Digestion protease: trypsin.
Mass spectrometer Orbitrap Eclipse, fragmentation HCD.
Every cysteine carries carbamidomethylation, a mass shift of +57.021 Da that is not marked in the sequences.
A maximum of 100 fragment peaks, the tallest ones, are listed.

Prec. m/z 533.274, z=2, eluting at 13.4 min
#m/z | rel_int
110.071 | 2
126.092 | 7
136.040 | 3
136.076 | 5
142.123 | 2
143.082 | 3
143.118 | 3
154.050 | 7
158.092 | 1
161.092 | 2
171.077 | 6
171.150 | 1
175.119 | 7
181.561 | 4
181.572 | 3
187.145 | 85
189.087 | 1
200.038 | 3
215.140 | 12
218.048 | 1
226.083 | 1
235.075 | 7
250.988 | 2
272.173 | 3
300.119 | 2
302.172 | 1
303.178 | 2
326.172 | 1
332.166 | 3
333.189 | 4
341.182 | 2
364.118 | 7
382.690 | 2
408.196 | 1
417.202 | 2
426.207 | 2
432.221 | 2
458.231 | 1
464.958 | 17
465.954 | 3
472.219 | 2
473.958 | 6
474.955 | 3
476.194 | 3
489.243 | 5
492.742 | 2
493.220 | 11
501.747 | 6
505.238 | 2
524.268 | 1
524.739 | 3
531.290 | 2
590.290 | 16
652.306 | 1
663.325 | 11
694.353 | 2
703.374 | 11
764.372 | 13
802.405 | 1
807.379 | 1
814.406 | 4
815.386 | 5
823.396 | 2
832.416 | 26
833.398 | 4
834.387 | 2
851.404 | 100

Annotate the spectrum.
ion	m/z
y1	175.119
y3	333.189
y4	493.220
y5	663.325
y5++	332.166
y6	764.372
y6++	382.690
y7	851.404
y7++	426.207
b2	215.140
b3	302.172
y1-NH3	158.092
y4-NH3	476.194
y7-H2O	833.398
y7-H2O++	417.202
a2	187.145
prec-H2O++	524.268
int ST-CO	161.092
int ST-H2O	171.077
int ST	189.087
Imm-K(ac)-NH3	126.092
Imm-K(ac)	143.118

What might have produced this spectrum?
TISTK[Acetyl]CGTR - 99%
Likely also present: SM[Oxidation]ELTANER/2 at m/z 533.75, with b2 235.075, b3 364.118, y4 489.243, y5 590.290, y6 703.374, y7 832.416